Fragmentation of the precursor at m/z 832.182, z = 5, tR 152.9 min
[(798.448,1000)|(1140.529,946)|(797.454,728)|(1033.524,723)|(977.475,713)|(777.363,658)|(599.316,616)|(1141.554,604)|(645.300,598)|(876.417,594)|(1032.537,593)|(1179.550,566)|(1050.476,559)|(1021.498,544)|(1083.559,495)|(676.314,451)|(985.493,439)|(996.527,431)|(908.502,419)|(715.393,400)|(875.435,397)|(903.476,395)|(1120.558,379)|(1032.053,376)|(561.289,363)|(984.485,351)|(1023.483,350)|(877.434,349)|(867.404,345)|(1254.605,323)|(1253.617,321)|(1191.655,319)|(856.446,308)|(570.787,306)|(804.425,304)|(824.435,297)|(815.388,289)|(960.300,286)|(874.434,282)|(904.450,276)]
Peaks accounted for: 561.289: y5, 676.314: y6, 777.363: y7, 876.417: y8, 977.475: y9, 1140.529: y10, 1253.617: y11, 1050.476: y19(2+), 645.300: b5, 984.485: b8, 1083.559: b9, 570.787: b10(2+), 1254.605: b11-NH3
Sequence: DRFPEPLEVGMQFEGVPEDGDDEDSIIYTVTDVAEDK (0.90)
Modifications: none; Theoretical neutral mass: 4155.8630 Da; Intensity explained: 36%; Protein match: peptidylprolyl isomerase (slyD, Q1LPG7); Position in protein: 90-126; Organism: Cupriavidus metallidurans; Neutral mass: 4155.874 Da

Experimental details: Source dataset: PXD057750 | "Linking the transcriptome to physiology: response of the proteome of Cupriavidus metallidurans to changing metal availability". The biological material was derived from Cupriavidus metallidurans CH34. The sample: medium: Tris-buffered mineral salt medium with sodium gluconate. Protease for the digest: trypsin. Instrument = Orbitrap Exploris 480; fragmentation = HCD.